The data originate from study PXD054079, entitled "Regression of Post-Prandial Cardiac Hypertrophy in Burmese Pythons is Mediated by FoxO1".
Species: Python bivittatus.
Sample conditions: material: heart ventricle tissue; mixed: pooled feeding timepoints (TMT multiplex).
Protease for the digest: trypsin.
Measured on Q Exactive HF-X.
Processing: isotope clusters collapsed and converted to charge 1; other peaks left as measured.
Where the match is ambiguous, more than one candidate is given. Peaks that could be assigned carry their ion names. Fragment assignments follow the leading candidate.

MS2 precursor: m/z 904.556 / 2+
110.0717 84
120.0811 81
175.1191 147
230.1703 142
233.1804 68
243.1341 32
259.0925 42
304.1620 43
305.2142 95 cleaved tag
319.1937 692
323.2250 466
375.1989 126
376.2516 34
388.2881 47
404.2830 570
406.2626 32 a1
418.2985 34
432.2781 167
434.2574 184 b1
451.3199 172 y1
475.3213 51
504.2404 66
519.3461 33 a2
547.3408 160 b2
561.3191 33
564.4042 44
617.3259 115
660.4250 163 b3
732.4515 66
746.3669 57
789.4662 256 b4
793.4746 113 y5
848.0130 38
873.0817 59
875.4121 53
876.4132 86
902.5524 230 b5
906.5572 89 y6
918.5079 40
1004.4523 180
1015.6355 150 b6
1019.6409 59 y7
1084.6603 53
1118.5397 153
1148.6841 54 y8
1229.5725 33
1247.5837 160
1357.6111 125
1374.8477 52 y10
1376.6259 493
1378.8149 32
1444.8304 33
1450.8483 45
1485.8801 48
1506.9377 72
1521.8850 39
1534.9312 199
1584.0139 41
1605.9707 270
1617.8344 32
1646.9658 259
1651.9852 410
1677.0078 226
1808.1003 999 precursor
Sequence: (+304.21)-ELLEIIGGLDK(+304.21) - tentative, 40%; or (+304.21)-ELELIIGGLDK(+304.21) - speculative, 35%
Observed mass: 1807.097 Da